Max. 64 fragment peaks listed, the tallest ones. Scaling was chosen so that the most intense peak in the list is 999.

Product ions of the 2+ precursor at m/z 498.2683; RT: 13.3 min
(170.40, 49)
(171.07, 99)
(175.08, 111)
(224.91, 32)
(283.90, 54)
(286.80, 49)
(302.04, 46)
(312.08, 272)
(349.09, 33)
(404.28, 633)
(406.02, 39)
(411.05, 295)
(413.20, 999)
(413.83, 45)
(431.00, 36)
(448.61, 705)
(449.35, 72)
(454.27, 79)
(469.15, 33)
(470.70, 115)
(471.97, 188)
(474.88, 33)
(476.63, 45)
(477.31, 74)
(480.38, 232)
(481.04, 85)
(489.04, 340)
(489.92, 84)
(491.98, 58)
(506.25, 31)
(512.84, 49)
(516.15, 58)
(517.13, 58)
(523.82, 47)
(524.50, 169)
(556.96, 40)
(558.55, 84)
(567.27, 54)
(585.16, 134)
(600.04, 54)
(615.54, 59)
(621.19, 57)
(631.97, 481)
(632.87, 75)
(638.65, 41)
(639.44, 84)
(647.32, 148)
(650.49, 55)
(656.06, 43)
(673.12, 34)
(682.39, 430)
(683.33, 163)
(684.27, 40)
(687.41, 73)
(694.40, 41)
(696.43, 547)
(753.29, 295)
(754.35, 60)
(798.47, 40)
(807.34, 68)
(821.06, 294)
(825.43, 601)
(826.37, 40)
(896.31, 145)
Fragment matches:
175.08 y1+ +R
312.08 y2+ +H
411.05 y3+ +V
524.50 y4+ +I
639.44 y5+ +D
696.43 y6+ +G
825.43 y7+ +E
413.20 y7++
896.31 y8+ +A
448.61 y8++
171.07 b2+ +VA
471.97 b5+ +EGD
585.16 b6+ +I
621.19 y5-H2O+
807.34 y7-H2O+
404.28 y7-H2O++
454.27 b5-H2O+
567.27 b6-H2O+
489.04 p-H2O++
826.37 y7+ iso1
Likeliest peptide: VAEGDIVHR (near certain)
Error: +2.5 ppm; Explained intensity: 58%; Bonds covered: 8 of 8; Protein match: DNA-directed RNA polymerase subunit beta' (rpoC, A0A2T5IJC0); Protein positions: 1013-1021; Organism: Trichococcus patagoniensis; Measured neutral mass: 994.522 Da; Residues whose order the peaks leave open: none

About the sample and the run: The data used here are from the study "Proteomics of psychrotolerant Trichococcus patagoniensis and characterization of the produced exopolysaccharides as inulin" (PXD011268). Material from Trichococcus patagoniensis was analysed. Recorded for this sample: strain: DSM 18806T; material: cells; treatment: growth at 30 °C; extract: French press lysate, in-gel tryptic digest; fraction: gel slice d. enzyme=trypsin. Measured on LTQ Orbitrap (CID). Fragment tolerance: 0.5 m/z.